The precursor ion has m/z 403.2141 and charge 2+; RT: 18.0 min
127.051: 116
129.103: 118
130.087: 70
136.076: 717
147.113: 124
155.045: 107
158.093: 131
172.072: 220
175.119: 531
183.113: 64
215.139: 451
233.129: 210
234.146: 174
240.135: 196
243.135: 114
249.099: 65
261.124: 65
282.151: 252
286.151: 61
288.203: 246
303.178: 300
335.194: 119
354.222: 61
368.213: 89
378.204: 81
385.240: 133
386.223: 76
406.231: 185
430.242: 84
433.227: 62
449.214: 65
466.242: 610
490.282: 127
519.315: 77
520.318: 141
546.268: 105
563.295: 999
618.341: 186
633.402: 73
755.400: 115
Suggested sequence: LEPYGAR - high
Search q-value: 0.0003
Fragment ions:
127.051: 116 none
129.103: 118 none
130.087: 70 none
136.076: 717 Imm-Y
147.113: 124 none
155.045: 107 none
158.093: 131 y(1)-NH3
172.072: 220 none
175.119: 531 y(1)
183.113: 64 none
215.139: 451 a(2)
233.129: 210 int. PY-CO
234.146: 174 none
240.135: 196 none
243.135: 114 b(2)
249.099: 65 none
261.124: 65 int. PY
282.151: 252 y(5)++
286.151: 61 y(3)-NH3
288.203: 246 none
303.178: 300 y(3)
335.194: 119 none
354.222: 61 none
368.213: 89 none
378.204: 81 none
385.240: 133 none
386.223: 76 none
406.231: 185 none
430.242: 84 none
433.227: 62 none
449.214: 65 y(4)-NH3
466.242: 610 y(4)
490.282: 127 none
519.315: 77 none
520.318: 141 none
546.268: 105 y(5)-NH3
563.295: 999 y(5)
618.341: 186 none
633.402: 73 none
755.400: 115 none

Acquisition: Sample origin: Moorella thermoacetica ATCC 39073. Recorded for this sample: strain: ATCC 39073. Digestion of the proteins employed trypsin. Mass spectrometer: Orbitrap Fusion Lumos. Fragmentation method: HCD.